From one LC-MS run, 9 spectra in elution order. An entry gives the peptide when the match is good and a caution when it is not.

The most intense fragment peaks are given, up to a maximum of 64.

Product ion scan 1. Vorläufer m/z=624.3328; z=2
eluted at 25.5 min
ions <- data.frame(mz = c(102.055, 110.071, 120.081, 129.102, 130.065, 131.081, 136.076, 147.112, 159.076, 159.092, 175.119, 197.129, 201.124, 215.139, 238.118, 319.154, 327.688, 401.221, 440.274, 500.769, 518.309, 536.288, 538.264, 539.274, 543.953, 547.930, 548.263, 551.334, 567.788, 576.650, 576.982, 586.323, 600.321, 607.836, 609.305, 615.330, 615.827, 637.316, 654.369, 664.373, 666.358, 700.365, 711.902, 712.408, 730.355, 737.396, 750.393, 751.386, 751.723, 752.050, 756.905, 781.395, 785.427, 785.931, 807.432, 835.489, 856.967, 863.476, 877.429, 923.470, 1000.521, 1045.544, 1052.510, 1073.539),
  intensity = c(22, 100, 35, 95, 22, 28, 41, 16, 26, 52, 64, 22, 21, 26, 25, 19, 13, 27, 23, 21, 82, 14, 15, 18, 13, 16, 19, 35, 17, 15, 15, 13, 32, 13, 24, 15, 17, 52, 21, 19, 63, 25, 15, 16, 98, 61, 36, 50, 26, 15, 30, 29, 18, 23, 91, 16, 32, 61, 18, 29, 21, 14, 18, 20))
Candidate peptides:
- MVRDLDFPVR, fairly high, 90%
Formula: C55H90N16O15S
Error: +1.5 ppm
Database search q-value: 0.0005
Source protein: Pantothenate synthetase (panC, B2UND0)
Order not fixed by the main ion series: M1-L5, P8-V9
Assigned peaks: 730.355 -> b_6, 518.309 -> y_4, 175.119 -> y_1, 120.081 -> imm(F), 500.769 -> y_8-17^2, 1000.521 -> y_8-17, 1073.539 -> b_9, 877.429 -> b_7, 615.330 -> b_5, 1045.544 -> a_9

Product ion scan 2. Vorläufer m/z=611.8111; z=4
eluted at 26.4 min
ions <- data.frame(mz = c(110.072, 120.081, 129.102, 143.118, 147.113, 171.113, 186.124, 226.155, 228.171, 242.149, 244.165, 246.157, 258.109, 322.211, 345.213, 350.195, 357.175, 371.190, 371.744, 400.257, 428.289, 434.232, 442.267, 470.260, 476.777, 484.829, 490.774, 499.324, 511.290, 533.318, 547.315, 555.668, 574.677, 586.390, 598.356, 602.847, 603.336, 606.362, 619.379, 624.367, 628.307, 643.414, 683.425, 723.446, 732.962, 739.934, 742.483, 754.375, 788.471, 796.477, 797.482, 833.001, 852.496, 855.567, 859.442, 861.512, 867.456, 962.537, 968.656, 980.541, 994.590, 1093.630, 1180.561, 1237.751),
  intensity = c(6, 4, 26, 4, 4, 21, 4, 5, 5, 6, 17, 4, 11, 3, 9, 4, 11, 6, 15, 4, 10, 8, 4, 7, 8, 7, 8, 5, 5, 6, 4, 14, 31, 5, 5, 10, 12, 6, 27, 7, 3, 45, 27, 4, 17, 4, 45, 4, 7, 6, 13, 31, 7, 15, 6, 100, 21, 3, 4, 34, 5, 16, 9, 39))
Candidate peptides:
- VDGKNNVTVTVHPAVGDFDGFQK, low, 60%
Assigned peaks: 129.102 -> y_1-18, 1180.561 -> y_11, 859.442 -> y_16^2, 110.072 -> imm(H), 147.113 -> y_1, 120.081 -> imm(F), 628.307 -> b_6
Further peaks fit a co-eluting peptide: IGAEVKPGDILVGKITPK (3+, m/z 612.37): 171.113 -> b_2, 242.149 -> b_3, 244.165 -> y_2, 345.213 -> y_3, 371.190 -> b_4, 470.260 -> b_5, 586.390 -> y_5, 598.356 -> b_6, 643.414 -> y_6, 742.483 -> y_7, 855.567 -> y_8, 867.456 -> b_9, 968.656 -> y_9, 980.541 -> b_10, 1093.630 -> b_11, 1237.751 -> y_12

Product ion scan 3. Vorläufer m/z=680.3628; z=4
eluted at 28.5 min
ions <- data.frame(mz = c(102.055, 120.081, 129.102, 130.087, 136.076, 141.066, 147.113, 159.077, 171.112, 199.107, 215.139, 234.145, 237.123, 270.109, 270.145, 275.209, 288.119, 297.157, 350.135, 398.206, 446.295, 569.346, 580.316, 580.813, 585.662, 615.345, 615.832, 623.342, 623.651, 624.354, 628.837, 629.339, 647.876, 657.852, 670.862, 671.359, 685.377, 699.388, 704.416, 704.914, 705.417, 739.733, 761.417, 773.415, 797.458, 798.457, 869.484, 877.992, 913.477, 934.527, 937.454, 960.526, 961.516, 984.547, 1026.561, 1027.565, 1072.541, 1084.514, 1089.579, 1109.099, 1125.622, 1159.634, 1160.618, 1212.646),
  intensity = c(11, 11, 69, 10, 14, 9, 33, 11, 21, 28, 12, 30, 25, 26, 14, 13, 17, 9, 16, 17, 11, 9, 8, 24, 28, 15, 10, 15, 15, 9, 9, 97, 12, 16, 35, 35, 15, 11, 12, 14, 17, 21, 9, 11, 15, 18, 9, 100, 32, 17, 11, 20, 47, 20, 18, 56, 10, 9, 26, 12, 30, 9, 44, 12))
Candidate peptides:
- ASEITYGELPEAQRALAEGKEKLSK, fairly high, 90%
Formula: C118H196N32O41
Error: -0.5 ppm
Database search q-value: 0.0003
Source protein: Chaperone protein ClpB (clpB, B2UQD4)
Order not fixed by the main ion series: A1-S2, G7-E8, P10-L23
Assigned peaks: 877.992 -> y_16^2, 129.102 -> y_1-18, 1027.565 -> y_19^2, 147.113 -> y_1, 234.145 -> y_2, 585.662 -> y_16^3, 270.109 -> b_3-18, 739.733 -> y_20^3, 288.119 -> b_3, 934.527 -> y_17^2, 350.135 -> int. YGE, 685.377 -> y_19^3, 136.076 -> imm(Y), 1109.099 -> y_20^2, 102.055 -> imm(E), 773.415 -> y_21^3, 159.077 -> b_2, 130.087 -> y_1-17, 141.066 -> b_2-18, 869.484 -> y_16-17^2

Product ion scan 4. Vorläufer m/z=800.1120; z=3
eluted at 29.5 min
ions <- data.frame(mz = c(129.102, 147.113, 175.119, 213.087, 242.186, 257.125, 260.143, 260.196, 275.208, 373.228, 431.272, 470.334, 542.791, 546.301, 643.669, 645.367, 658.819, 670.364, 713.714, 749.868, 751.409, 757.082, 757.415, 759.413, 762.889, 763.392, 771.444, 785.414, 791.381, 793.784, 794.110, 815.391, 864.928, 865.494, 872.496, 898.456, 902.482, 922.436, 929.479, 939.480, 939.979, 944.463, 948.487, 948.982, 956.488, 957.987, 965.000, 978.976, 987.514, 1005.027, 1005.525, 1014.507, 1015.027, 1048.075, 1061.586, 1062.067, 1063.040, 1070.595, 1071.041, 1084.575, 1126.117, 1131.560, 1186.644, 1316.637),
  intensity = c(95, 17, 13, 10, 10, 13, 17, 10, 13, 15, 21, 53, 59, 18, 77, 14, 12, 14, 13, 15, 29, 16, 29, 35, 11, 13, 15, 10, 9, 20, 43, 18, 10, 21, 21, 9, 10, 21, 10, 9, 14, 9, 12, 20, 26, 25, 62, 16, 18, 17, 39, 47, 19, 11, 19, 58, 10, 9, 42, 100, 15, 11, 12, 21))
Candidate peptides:
- RSWTRPLASAGRPVFMDPLIK, fairly high, 90%
Formula: C109H176N32O27S
Error: +1.6 ppm
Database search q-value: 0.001
Source protein: Dihydrolipoamide acetyltransferase component of pyruvate dehydrogenase complex (Amuc_0885, B2UQI3)
Order not fixed by the main ion series: R1-L7, A8-R12, P13-D17, P18-L19
Assigned peaks: 129.102 -> y_1-18, 965.000 -> b_17^2, 470.334 -> y_4, 794.110 -> parent-18^3, 1005.525 -> b_18-17^2 iso1, 759.413 -> b_14-18^2, 751.409 -> y_14^2, 956.488 -> b_17-17^2, 1005.027 -> b_18-17^2, 147.113 -> y_1, 670.364 -> b_12^2, 260.196 -> y_2, 242.186 -> y_2-18
Further peaks fit a co-eluting peptide: MKIALDVMGGDNAPDINVDGAKR (3+, m/z 800.74): 175.119 -> y_1, 260.143 -> b_2, 373.228 -> b_3, 431.272 -> y_4, 546.301 -> y_5, 645.367 -> y_6, 771.444 -> b_7, 872.496 -> y_8, 902.482 -> b_8, 987.514 -> y_9, 1084.575 -> y_10, 1316.637 -> b_13

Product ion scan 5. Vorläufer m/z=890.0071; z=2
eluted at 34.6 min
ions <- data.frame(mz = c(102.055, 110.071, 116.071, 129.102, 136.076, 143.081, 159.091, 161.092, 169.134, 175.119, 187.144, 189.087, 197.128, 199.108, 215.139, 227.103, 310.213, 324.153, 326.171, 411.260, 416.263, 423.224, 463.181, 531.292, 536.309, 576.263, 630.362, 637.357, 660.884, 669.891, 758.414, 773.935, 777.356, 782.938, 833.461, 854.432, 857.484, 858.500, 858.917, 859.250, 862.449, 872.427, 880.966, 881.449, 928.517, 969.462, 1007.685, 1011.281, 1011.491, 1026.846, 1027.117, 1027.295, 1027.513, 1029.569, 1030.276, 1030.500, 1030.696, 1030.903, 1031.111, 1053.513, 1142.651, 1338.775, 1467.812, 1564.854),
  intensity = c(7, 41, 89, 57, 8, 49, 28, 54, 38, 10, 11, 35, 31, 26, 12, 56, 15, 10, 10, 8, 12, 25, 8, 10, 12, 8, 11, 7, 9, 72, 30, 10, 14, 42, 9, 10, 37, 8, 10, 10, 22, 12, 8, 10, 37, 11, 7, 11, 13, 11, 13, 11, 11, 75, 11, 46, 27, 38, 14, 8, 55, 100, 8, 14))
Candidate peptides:
- LTPEPVLTAVQVDQLR, high, 99%
Formula: C79H135N21O25
Error: +3.3 ppm
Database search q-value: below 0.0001
Source protein: RNA helicase (Amuc_0452, B2UNH8)
Order not fixed by the main ion series: P5-V6, Q14-L15
Assigned peaks: 1338.775 -> y_12, 1029.569 -> y_9, 669.891 -> y_12^2, 227.103 -> int. PE, 1142.651 -> y_10, 782.938 -> y_14^2, 857.484 -> y_7, 928.517 -> y_8, 197.128 -> b_2-18, 758.414 -> y_6, 199.108 -> int. TP, 423.224 -> b_4-18, 310.213 -> int. PVL, 1564.854 -> y_14, 536.309 -> int. PEPVL, 215.139 -> b_2, 416.263 -> y_3, 187.144 -> a_2, 630.362 -> y_5, 531.292 -> y_4, 324.153 -> int. PEP, 175.119 -> y_1, 326.171 -> int. EPV, 773.935 -> y_14-18^2, 833.461 -> y_15^2, 660.884 -> y_12-18^2, 411.260 -> int. PVLT, 1467.812 -> y_13, 102.055 -> imm(E), 637.357 -> b_6

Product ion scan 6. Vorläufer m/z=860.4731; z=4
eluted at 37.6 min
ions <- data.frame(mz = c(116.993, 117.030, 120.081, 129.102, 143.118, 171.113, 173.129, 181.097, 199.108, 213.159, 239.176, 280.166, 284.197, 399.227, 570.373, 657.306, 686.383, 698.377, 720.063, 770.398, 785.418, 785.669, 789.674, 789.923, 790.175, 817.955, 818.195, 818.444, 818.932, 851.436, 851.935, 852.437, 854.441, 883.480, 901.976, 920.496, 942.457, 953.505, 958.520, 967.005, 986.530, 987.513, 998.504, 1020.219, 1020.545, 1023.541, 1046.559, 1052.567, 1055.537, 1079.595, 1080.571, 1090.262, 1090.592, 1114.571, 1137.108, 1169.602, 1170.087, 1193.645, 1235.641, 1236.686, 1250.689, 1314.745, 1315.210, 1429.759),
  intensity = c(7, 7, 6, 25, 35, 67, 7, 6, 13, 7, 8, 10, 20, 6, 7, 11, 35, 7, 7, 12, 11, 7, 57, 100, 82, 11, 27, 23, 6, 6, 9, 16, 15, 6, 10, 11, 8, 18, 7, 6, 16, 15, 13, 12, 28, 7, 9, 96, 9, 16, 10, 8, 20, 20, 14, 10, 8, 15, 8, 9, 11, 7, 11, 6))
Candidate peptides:
- AVIPTVTEEILDGGKIVASTTTKGEEIPAGEKGK, fairly high, 90%
Formula: C150H256N38O53
Error: +3.7 ppm
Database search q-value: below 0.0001
Source protein: Glycoside hydrolase family 2 sugar binding (Amuc_0290, B2UMS6)
Order not fixed by the main ion series: A1-V2, T7-I10, G13-K15, A18-K23, G24-I27, P28-K34
Assigned peaks: 789.923 -> y_31^4 iso1, 1052.567 -> y_31^3, 790.175 -> y_31^4 iso2, 171.113 -> b_2, 789.674 -> y_31^4, 686.383 -> y_7, 143.118 -> a_2, 1020.545 -> y_30^3 iso1, 129.102 -> y_1-18, 1114.571 -> y_11, 1090.592 -> b_22-17^2, 284.197 -> b_3, 953.505 -> y_28^3, 986.530 -> y_29^3, 852.437 -> y_17^2, 1079.595 -> y_22^2, 1193.645 -> y_24^2, 1137.108 -> y_23^2, 1020.219 -> y_30^3, 657.306 -> int. PTVTEE, 901.976 -> y_18^2, 1090.262 -> y_32^3, 958.520 -> y_19^2, 720.063 -> y_22^3, 1429.759 -> y_28^2, 399.227 -> int. PTVT

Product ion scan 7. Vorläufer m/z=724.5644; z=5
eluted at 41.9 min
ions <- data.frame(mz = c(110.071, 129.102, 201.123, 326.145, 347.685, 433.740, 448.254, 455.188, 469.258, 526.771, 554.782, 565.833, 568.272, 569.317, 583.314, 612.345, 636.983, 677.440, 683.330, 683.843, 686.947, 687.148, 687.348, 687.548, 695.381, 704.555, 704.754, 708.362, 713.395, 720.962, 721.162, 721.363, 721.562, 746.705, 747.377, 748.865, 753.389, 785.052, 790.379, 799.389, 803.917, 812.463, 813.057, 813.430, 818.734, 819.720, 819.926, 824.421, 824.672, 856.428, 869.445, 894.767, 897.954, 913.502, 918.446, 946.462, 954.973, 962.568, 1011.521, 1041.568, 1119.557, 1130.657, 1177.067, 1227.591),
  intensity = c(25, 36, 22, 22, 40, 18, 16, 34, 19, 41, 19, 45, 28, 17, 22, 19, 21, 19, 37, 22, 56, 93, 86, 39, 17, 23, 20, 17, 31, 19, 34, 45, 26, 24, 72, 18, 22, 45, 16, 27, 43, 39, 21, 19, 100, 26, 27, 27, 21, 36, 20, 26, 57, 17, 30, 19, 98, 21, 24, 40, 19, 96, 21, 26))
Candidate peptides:
- TSHEIGKIADITDDTLNGMIKQEWLDSFRER, high, 99%
Formula: C156H248N44O53S
Error: +2.0 ppm
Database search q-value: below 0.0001
Source protein: Pyruvate flavodoxin/ferredoxin oxidoreductase domain protein (Amuc_0799, B2UQ98)
Order not fixed by the main ion series: T1-S2, G6-K7, Q22-E23, W24-D26, S27-R31
Assigned peaks: 818.734 -> y_20^3, 954.973 -> y_15^2, 687.148 -> y_29^5 iso1, 687.348 -> y_29^5 iso2, 747.377 -> y_11^2, 897.954 -> y_14^2, 686.947 -> y_29^5, 721.363 -> parent-17^5 iso1, 785.052 -> y_19^3, 803.917 -> y_12^2, 526.771 -> b_10^2, 347.685 -> y_5^2, 687.548 -> y_29^5 iso3, 683.330 -> y_10^2, 856.428 -> y_21^3, 455.188 -> b_4, 721.162 -> parent-17^5, 918.446 -> y_23^3, 568.272 -> b_5, 799.389 -> b_15^2, 894.767 -> y_22^3, 1227.591 -> y_20^2, 721.562 -> parent-17^5 iso2, 110.071 -> imm(H), 746.705 -> y_18^3, 1011.521 -> y_16^2, 753.389 -> b_7, 326.145 -> b_3, 583.314 -> b_11^2, 636.983 -> y_15^3, 1177.067 -> y_19^2, 869.445 -> y_13^2, 720.962 -> parent-18^5, 1119.557 -> y_18^2, 469.258 -> b_9^2, 946.462 -> y_15-17^2, 554.782 -> y_8^2, 748.865 -> b_14^2, 433.740 -> b_8^2, 708.362 -> y_17^3, 790.379 -> b_15-18^2

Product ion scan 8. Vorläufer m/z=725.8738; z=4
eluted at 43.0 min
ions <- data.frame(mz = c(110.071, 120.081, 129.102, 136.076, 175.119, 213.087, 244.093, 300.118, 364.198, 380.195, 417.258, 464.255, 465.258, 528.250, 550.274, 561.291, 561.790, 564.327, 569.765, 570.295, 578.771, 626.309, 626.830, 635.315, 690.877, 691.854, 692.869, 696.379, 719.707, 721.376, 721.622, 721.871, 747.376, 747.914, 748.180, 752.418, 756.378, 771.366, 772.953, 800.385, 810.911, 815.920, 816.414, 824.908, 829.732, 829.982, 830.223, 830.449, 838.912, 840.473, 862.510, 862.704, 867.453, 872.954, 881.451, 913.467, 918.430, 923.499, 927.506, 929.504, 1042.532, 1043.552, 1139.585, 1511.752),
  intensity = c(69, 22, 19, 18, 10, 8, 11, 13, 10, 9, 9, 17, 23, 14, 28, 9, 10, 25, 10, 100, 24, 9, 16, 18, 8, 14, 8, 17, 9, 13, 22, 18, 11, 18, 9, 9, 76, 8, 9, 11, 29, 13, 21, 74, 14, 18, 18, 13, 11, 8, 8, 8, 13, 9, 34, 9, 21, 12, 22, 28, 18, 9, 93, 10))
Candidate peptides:
- AAEDRDLFHTLIEHIPDSIYFKNR, high, 99%
Formula: C131H198N36O39
Error: +1.5 ppm
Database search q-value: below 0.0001
Source protein: Putative PAS/PAC sensor protein (Amuc_1516, B2ULF0)
Order not fixed by the main ion series: A1-L7, K22-N23
Assigned peaks: 570.295 -> y_9^2, 1139.585 -> y_9, 756.378 -> b_13^2, 824.908 -> b_14^2, 110.071 -> imm(H), 881.451 -> b_15^2, 550.274 -> b_14^3, 564.327 -> y_4, 578.771 -> b_10^2, 120.081 -> imm(F), 721.622 -> parent-17^4, 927.506 -> y_7, 918.430 -> b_8, 635.315 -> b_11^2, 721.871 -> parent-17^4 iso1, 1042.532 -> y_8, 136.076 -> imm(Y), 464.255 -> y_7^2, 691.854 -> b_12^2, 528.250 -> b_9^2, 721.376 -> parent-18^4, 300.118 -> int. PDS, 923.499 -> y_15^2, 747.376 -> b_13-18^2, 569.765 -> b_10-18^2, 1511.752 -> b_13, 364.198 -> y_5^2, 175.119 -> y_1, 561.790 -> y_9-18^2 iso1, 417.258 -> y_3, 380.195 -> int. IEH, 561.291 -> y_9-18^2, 626.309 -> b_11-18^2, 840.473 -> y_6, 771.366 -> b_7, 213.087 -> int. PD

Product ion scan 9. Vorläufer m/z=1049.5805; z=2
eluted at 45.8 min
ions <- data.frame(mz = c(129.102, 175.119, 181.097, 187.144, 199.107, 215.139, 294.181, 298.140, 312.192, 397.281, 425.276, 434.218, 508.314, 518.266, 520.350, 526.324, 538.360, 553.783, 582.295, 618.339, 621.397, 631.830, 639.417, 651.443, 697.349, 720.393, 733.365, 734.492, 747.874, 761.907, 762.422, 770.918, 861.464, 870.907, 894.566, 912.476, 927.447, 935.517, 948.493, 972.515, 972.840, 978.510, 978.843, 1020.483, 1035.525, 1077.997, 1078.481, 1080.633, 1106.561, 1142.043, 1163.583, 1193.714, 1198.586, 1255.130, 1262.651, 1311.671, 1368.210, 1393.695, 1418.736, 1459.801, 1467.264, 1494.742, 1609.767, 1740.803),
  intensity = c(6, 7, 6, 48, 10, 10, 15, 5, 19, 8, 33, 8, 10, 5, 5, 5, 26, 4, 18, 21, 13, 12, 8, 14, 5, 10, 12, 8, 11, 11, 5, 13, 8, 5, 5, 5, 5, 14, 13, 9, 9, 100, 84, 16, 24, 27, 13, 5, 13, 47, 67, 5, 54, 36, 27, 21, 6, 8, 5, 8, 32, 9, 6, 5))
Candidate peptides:
- DLPEAITADISGLKLGESLR, low, 60%
Assigned peaks: 935.517 -> y_18^2, 1459.801 -> y_14, 175.119 -> y_1
Further peaks fit a co-eluting peptide: TIPTLLIIKDGEIMDTMVGASSKDAIMQR (3+, m/z 1049.89): 215.139 -> b_2, 312.192 -> b_3, 434.218 -> y_3, 526.324 -> b_5, 618.339 -> y_5, 733.365 -> y_6, 861.464 -> y_7, 948.493 -> y_8, 1035.525 -> y_9, 1106.561 -> y_10, 1163.583 -> y_11, 1262.651 -> y_12, 1393.695 -> y_13, 1494.742 -> y_14, 1609.767 -> y_15, 1740.803 -> y_16

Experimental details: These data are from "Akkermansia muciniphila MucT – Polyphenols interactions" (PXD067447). The sample analysed here came from Akkermansia muciniphila ATCC BAA-835. Sample conditions: strain: MucT (ATCC BAA-835); material: cells; medium: basal medium; treatment: vehicle control; time: 21 h. The peptides result from digestion with trypsin. Acquisition details: instrument Orbitrap Exploris 480, fragmentation HCD.